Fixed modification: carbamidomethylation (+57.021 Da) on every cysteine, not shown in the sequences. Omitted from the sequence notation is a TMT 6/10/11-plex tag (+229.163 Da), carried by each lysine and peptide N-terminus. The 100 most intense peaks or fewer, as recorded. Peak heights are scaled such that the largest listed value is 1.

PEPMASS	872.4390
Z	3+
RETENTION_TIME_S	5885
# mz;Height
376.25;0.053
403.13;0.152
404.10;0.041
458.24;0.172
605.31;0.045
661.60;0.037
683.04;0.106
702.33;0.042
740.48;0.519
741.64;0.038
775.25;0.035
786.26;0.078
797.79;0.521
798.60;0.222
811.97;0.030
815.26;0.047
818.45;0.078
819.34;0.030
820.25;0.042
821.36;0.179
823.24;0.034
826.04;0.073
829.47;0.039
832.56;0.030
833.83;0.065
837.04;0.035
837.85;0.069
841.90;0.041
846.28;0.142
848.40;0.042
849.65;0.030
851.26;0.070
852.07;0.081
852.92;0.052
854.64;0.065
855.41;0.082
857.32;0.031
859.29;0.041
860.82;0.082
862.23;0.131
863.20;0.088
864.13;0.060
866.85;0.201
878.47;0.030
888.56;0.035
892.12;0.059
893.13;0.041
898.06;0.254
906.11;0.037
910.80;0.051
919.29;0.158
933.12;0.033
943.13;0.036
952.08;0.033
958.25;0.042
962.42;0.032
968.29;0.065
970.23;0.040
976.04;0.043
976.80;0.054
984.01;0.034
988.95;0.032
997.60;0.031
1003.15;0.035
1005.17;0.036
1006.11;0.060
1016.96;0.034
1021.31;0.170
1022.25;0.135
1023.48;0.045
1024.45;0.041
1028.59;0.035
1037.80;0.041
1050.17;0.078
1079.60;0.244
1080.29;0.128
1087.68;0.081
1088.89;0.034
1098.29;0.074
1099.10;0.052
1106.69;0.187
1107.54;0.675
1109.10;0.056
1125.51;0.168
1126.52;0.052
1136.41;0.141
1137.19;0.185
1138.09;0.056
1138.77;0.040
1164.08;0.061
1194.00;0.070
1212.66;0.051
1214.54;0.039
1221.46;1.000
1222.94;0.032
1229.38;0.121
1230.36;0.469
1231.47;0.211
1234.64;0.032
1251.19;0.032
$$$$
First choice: IDFSEWKDDELNFDLDR
Confidence: near certain
Competing matches: n/a
Mods: only the fixed ones
Formula: C112[13C]8H177N25[15N]2O38
Calculated mass: 2614.2957 Da
Share of listed intensity explained: 48%
Bonds covered: 12 of 16
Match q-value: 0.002
Observed mass: 2614.295 Da
Order not fixed by the main ion series: W6-K7, N12-D14, L15-D16
Peak labels: {"403.13": "y3", "404.10": "y3+i", "458.24": "b2", "605.31": "b3", "683.04": "b7^2", "740.48": "b8^2", "797.79": "b9^2", "821.36": "b5", "862.23": "b10^2", "898.06": "y12^2", "919.29": "b11^2", "962.42": "y13^2", "1021.31": "y8", "1022.25": "y8+i", "1079.60": "y15^2", "1107.54": "b14^2", "1136.41": "y9", "1137.19": "y16^2", "1221.46": "b16^2"}

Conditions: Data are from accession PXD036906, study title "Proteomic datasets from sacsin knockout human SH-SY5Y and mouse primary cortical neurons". In terms of species, the sample is from Mus musculus. Proteins were digested with trypsin. Fragmentation technique: CID. Low-resolution MS/MS; allow 0.5 m/z on fragment masses.